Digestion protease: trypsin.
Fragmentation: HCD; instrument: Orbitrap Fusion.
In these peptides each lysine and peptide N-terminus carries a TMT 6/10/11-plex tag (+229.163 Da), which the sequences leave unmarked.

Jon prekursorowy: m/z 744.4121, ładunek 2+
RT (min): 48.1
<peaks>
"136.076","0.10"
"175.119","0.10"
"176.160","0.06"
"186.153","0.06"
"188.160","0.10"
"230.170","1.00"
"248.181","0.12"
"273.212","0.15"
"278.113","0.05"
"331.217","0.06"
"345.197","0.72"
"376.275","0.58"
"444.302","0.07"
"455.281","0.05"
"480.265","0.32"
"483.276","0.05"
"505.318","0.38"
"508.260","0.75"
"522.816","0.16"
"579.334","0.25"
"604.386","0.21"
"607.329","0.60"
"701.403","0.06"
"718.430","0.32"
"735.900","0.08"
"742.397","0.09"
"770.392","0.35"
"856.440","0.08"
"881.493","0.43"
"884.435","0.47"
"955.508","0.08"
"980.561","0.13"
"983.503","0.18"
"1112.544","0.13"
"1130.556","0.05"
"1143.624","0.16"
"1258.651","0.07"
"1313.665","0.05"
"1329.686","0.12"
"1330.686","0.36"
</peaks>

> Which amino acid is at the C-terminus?
K = lysine.

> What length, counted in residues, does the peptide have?
Residues: 8.

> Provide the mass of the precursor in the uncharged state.
It comes to 1486.810 Da, via (m/z − 1.00728) × 2.

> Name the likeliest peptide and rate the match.
DYVYNVEK
Estimated probability: 0.99
Alternative assignments: none found

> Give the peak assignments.
Y immonium at 136.08 | tag ion at 230.17 | internal YN at 278.11 | b1 at 345.20 | y1 at 376.28 | a2 at 480.27 | y2 at 505.32 | b2 at 508.26 | a3 at 579.33 | y3 at 604.39 | b3 at 607.33 | y4-NH3 at 701.40 | y4 at 718.43 | parent-NH3^2 at 735.90 | a4 at 742.40 | b4 at 770.39 | a5 at 856.44 | y5 at 881.49 | b5 at 884.44 | a6 at 955.51 | y6 at 980.56 | b6 at 983.50 | b7 at 1112.54 | y7 at 1143.62

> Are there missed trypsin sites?
The peptide contains none.

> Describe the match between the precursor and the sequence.
Theory gives m/z 744.4109; the error is then +1.5 ppm.

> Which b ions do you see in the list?
b1, b2, b3, b4, b5, b6 and b7.